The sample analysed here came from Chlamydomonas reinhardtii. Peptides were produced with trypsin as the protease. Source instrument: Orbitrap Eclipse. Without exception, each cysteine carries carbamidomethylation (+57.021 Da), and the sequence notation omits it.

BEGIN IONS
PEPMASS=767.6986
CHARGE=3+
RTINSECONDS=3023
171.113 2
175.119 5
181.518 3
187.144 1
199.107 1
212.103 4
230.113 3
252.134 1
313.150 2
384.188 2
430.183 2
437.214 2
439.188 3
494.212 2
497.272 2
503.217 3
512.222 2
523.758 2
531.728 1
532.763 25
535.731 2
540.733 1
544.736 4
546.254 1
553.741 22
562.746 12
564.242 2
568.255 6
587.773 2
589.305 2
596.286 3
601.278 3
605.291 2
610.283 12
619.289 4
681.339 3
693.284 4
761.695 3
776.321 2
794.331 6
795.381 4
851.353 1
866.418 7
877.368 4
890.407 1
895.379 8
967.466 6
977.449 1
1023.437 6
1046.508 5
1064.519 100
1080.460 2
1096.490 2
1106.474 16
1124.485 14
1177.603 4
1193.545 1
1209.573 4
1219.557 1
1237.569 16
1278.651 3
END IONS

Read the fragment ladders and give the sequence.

Precursor m/z 767.6986 at 3+ works out to 2300.074 Da neutral mass.

y ladder as read from the C-terminus, with water plus a proton (19.018) as the base:
y1 175.119: +156.101 = R
y3 437.214: +262.095 = possibly D + F, or M + M (order not shown)
y4 568.255: +131.041 = M
y5 681.339: +113.084 = L/I
y6 795.381: +114.042 = N
y7 866.418: +71.037 = A
y8 967.466: +101.048 = T
y9 1064.519: +97.053 = P
y10 1177.603: +113.084 = L/I
y11 1278.651: +101.048 = T
Step from the last y ion to MH+: 1022.43 = a stretch that the mass alone does not identify

b series, read from the N-terminus, beginning at a proton (1.007):
b? 564.242: +563.235 = a stretch that the mass alone does not identify
b? 693.284: +129.042 = E
b? 794.331: +101.047 = T
b? 895.379: +101.048 = T
b? 1023.437: +128.058 = Q
b? 1124.485: +101.048 = T
b? 1237.569: +113.084 = L/I

These singly charged ions give only part of the sequence: [563.235]ETTQTLPTANLM[262.095]R. I and L are not distinguished.

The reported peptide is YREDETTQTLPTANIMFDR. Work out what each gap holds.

YRED weighs 563.234, for the gap of 563.235.
FD weighs 262.095, for the gap of 262.095.
Calculated mass 2300.074 Da; observed 2300.074 Da.

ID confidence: 0.99
Assignments: y9 = 1064.519 | y9^2 = 532.763 | b9-H2O^2 = 553.741 | b9-H2O = 1106.474 | b10 = 1237.569 | b9 = 1124.485 | b9^2 = 562.746 | b10-H2O^2 = 610.283 | b7 = 895.379 | y7 = 866.418 | y8 = 967.466 | b8 = 1023.437 | y4 = 568.255 | b6 = 794.331 | y1 = 175.119 | y9-H2O = 1046.508 | y6 = 795.381 | b10^2 = 619.289 | internal TQ-H2O = 212.103 | b7-H2O = 877.368 | a10 = 1209.573 | b5 = 693.284 | y10 = 1177.603 | b8-H2O^2 = 503.217 | internal TQ = 230.113 | b7-H2O^2 = 439.188 | precursor-H2O^3 = 761.695 | y11 = 1278.651 | y5 = 681.339 | b8^2 = 512.222 | y10^2 = 589.305 | b4 = 564.242 | a9 = 1096.490 | y3 = 437.214 | internal PTANI = 497.272 | b6-H2O = 776.321 | internal PTAN = 384.188 | y9-H2O^2 = 523.758 | internal PT-CO = 171.113 | internal PT = 199.107 | b10-H2O = 1219.557